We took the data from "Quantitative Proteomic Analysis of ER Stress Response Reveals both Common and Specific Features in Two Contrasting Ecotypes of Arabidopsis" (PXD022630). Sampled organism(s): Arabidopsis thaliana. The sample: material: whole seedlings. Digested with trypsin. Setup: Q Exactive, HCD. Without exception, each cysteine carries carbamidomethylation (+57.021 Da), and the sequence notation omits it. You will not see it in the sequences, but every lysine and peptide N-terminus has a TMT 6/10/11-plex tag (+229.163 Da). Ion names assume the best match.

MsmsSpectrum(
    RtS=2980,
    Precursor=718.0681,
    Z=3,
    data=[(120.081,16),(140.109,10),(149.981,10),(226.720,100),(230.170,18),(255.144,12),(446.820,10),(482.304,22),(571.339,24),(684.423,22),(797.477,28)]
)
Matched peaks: 120.08 F immonium, 230.17 intact tag, 255.14 y2-NH3, 482.30 y4, 571.34 b3, 684.42 b4, 797.48 b5
Peptide candidates: {"NINLLSLDENPFAPIPR": 0.90}
Mass error: -3.1 ppm
Cleavages seen: 4 of 16
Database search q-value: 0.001